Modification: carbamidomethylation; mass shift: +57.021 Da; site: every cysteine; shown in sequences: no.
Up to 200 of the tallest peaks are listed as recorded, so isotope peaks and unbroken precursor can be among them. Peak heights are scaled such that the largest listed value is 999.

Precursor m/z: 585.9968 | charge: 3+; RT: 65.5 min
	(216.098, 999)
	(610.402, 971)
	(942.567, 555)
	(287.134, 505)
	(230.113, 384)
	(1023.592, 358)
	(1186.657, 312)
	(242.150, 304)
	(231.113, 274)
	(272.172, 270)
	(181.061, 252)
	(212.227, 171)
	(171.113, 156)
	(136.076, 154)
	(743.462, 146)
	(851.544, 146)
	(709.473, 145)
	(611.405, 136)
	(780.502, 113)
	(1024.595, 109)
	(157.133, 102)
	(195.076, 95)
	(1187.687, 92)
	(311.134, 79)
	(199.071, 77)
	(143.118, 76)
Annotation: y(2) +PR = 272.172, y(5) +PLK = 610.402, y(6) +V = 709.473, y(7) +A = 780.502, y(8) +A = 851.544, y(10) +GD = 1023.592, y(11) +Y = 1186.657, b(2) +SQ = 216.098, b(3) +A = 287.134, b(2)-NH3 = 199.071, AV-CO internal = 143.118, AV internal = 171.113, AVA internal = 242.150, imm. Y = 136.076, y(5) 13C = 611.405, y(10) 13C = 1024.595
Possible peptides:
1. SQAVALYGDAAVPLKPR, 99%
Mods: none; Chemical formula: C79H130N22O23; Calculated mass: 1754.9679 Da; Precursor error: +0.4 ppm; Measured neutral mass: 1754.969 Da; Order taken from the database: S1-Q2, V4-L6, G8-D9, P13-K15, P16-R17

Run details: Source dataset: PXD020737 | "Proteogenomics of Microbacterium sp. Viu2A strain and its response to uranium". The sample was prepared from Microbacterium sp. Digestion protease: trypsin. Run on Q Exactive HF.